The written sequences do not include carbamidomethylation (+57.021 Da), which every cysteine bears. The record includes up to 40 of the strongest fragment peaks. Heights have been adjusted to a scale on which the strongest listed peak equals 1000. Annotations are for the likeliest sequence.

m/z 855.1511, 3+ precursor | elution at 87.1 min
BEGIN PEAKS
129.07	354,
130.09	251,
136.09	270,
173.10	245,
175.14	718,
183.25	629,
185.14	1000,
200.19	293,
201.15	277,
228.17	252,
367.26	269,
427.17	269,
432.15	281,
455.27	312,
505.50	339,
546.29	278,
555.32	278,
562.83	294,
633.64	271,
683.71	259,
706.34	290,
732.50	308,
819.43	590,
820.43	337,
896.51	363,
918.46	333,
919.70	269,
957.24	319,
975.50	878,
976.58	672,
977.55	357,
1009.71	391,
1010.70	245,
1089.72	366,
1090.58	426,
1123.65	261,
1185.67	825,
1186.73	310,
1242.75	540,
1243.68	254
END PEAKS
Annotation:
  175.14 y1 +R
  546.29 y5
  706.34 y6 +C
  819.43 y7 +I
  918.46 y8 +V
  975.50 y9 +G
  1185.67 y11 +PI
  1242.75 y12 +G
  200.19 b2 +KA
  129.07 b3++ +G
  455.27 b5 +VV
  896.51 b10
  505.50 b11++ +L
  228.17 y2-H2O or b5++
  1009.71 b22++ or b11
  820.43 y7 isotope
  976.58 y9 isotope
  1186.73 y11 isotope
  1243.68 y12 isotope
First choice: KAGVVPGSSILIAGAGPIGVICAQTAR (confidence 99%)
Molecular formula: C112H195N33O33S
Calculated mass: 2562.4316 Da
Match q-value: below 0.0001
Precursor neutral mass: 2562.431 Da

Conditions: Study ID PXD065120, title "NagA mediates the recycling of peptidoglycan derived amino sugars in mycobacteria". The sample comes from Mycolicibacterium smegmatis. The sample: material: whole cells; medium: Middlebrook 7H9; time: mid-exponential phase (OD600 0.8); genotype: wild type. The digestion used trypsin. MS instrument: Orbitrap Fusion. Expect fragment mass errors of up to 0.5 m/z.